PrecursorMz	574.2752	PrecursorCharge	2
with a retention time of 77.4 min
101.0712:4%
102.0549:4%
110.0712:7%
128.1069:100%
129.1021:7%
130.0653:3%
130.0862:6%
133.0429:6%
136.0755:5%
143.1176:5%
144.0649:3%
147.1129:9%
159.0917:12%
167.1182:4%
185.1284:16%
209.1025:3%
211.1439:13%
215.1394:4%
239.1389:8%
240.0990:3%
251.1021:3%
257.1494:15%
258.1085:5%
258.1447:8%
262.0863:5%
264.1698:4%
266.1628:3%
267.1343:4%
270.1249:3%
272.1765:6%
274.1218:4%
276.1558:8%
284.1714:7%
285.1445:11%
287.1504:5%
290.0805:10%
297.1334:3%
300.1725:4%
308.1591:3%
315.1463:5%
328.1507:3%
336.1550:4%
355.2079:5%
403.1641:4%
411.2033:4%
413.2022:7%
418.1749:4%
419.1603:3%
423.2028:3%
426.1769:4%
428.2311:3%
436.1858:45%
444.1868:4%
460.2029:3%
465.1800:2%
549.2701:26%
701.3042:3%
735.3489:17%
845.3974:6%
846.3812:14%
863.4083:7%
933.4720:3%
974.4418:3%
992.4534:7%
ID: (+42.01)-LEQWLC(+57.02)EK - 0.99
Mods: acetylation on the N-terminus and carbamidomethylation on C6; Elemental formula: C51H78N12O16S; Theoretical neutral mass: 1146.5379 Da; Matched intensity: 77%; Cleavages seen: 7 of 7; From protein: Alpha-lactalbumin (LALBA, P00709); Species: Homo sapiens; Order taken from the database: none
Explained peaks:
Imm-Q: 101.0712
Imm-E: 102.0549
a1: 128.1069
y1-H2O: 129.1021
y1-NH3: 130.0862
Imm-C(cam): 133.0429
y1: 147.1129
Imm-W: 159.0917
internal EQ-H2O: 240.0990
a2: 257.1494
internal EQ: 258.1085
y2-H2O: 258.1447
internal C(+57.02)E-CO: 262.0863
b2-H2O: 267.1343
internal WL-CO: 272.1765
internal LC(+57.02): 274.1218
y2: 276.1558
b2: 285.1445
internal QW-CO: 287.1504
internal C(+57.02)E: 290.0805
internal WL: 300.1725
internal QW: 315.1463
internal LC(+57.02)E: 403.1641
b3: 413.2022
y3-H2O: 418.1749
y3-NH3: 419.1603
y6-H2O++: 423.2028
internal EQW-H2O: 426.1769
internal QWL: 428.2311
y3: 436.1858
internal EQW: 444.1868
internal WLC(+57.02): 460.2029
y4: 549.2701
y5: 735.3489
y6-H2O: 845.3974
y6-NH3: 846.3812
y6: 863.4083
y7-H2O: 974.4418
y7: 992.4534

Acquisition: Sample origin: Homo sapiens. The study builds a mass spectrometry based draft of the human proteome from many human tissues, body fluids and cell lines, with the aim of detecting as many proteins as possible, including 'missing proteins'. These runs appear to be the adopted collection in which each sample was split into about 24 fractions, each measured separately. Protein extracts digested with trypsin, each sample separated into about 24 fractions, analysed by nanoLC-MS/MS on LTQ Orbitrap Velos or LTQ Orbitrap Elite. The digest was prepared with trypsin. Fragmentation: HCD.